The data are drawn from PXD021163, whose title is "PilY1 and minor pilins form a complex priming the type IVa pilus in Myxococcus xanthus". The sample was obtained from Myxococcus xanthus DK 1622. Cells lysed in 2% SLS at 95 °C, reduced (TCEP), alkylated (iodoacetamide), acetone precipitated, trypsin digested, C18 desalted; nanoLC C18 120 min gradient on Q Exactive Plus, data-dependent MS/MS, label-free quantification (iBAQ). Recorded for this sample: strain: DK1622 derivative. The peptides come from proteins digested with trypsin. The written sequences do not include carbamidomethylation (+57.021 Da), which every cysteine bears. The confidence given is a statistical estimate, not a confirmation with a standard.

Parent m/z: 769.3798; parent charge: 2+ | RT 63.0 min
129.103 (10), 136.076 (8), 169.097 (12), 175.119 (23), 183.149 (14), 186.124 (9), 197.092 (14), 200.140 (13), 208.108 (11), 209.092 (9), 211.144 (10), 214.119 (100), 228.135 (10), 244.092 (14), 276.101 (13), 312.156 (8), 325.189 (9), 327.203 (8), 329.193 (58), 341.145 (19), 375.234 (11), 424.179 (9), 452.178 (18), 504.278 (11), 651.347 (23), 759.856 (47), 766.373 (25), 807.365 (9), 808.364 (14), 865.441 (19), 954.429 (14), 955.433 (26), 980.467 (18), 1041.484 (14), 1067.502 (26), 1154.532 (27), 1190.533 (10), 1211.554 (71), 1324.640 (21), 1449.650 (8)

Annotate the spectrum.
[(175.119, "y1 +R"), (375.234, "y3 +SL"), (504.278, "y4 +E"), (651.347, "y5 +F"), (766.373, "y6 +D"), (865.441, "y7 +V"), (980.467, "y8 +D"), (1067.502, "y9 +S"), (1154.532, "y10 +S"), (1211.554, "y11 +G"), (1324.640, "y12 +L"), (214.119, "b2 +VN"), (327.203, "b3 +L"), (197.092, "b2-NH3"), (186.124, "a2"), (200.140, "NL-CO internal"), (228.135, "NL internal")]

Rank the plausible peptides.
VNLGSSDVDFESLR
ID confidence: 99%
Could also be: none
Probable second peptide in the scan: QPDQIFSEFDGPR, 2+, precursor 768.36. Ions: y3 329.193, b3 341.145, y7 807.365, y8 954.429